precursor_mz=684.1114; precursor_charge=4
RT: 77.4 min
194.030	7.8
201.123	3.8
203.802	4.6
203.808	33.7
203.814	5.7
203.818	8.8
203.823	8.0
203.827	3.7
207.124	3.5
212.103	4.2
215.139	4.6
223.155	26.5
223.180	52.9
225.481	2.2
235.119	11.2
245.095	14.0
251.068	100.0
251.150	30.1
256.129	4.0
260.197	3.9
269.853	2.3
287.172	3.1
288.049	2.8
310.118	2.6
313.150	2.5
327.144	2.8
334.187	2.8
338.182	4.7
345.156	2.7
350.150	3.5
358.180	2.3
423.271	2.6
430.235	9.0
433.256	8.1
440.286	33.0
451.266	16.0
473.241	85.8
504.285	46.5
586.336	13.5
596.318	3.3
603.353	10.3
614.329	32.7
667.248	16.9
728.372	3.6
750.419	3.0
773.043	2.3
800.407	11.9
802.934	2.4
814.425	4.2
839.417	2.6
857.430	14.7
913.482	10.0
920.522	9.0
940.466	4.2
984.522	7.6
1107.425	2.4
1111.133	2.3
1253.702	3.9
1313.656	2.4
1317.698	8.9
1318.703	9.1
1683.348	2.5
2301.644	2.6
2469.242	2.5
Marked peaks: {"a2": 223.16, "b2": 251.15, "y2": 260.20, "int. TGK": 287.17, "int. WGT-H2O": 327.14, "int. PHV": 334.19, "b3": 338.18, "int. WGT": 345.16, "int. PM(ox)I": 358.18, "a4": 423.27, "b4-H2O": 433.26, "y4-CH4SO": 440.29, "b4": 451.27, "y4": 504.29, "a5": 586.34, "b5-H2O": 596.32, "y5": 603.35, "b5": 614.33, "y6": 750.42, "b6": 800.41, "b7-H2O": 839.42, "b7": 857.43, "y7": 913.48, "y8-CH4SO": 920.52, "b8-H2O": 940.47, "y8": 984.52, "y11-CH4SO": 1253.70, "y11": 1317.70, "y11 iso1": 1318.70}
Ranked matches:
* HLSLYWGTATTGKPHVAYFVPM(ox)IK [almost certain, 99%]
PTMs: oxidation on M22; Elemental formula: C130H193N31O32S; Calculated mass: 2732.4149 Da; Error: +0.6 ppm; Explained intensity: 44%; Bonds covered: 13 of 23; Order not shown by the fragments: H1-L2, T8-K13, P14-V16, P21-M22, I23-K24

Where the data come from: The peptides come from proteins digested with trypsin. Spectra were acquired on Q Exactive.